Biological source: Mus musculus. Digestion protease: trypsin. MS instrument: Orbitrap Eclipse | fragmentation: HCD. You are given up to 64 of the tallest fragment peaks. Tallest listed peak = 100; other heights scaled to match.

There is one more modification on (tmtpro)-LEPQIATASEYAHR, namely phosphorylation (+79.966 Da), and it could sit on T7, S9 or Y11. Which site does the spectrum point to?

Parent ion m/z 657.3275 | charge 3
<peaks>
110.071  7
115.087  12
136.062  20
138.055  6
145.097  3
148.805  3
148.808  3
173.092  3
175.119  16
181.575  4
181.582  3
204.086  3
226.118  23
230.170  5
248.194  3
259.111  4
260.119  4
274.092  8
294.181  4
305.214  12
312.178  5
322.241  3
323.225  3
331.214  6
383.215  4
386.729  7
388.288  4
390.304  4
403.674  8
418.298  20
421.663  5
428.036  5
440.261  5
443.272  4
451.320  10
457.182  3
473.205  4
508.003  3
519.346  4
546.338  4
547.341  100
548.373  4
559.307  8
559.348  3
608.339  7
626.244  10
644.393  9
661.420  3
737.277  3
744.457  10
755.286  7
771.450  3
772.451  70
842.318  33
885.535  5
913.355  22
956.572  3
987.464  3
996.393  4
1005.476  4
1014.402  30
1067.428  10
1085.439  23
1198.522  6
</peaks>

The site is Y11, and the peptide is written (tmtpro)-LEPQIATASEY(ph)AHR. A modification at Y11 accounts for y4 at 626.244 and y5 at 755.286, whereas one at S9 does not. The evidence from y4 at 626.244, y6 at 842.318 and y7 at 913.355 fits Y11 and not T7.

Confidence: 99%
Explained peaks:
- b2, 547.34
- b4, 772.45
- y6, 842.32
- y8, 1014.40
- y9, 1085.44
- int PQ, 226.12
- y7, 913.36
- b1, 418.30
- y1, 175.12
- intact tag, 305.21
- y4, 626.24
- a4, 744.46
- y9-H2O, 1067.43
- b3, 644.39
- y5, 755.29
- immonium H, 110.07
- y10, 1198.52
- y6++, 421.66
- b5, 885.54
- y2, 312.18
- y8-H2O, 996.39
- y3, 383.22
- a2, 519.35
- a1, 390.30
- b6, 956.57
- int AT, 173.09
- int AT-CO, 145.10
- y5-H2O, 737.28
- y7++, 457.18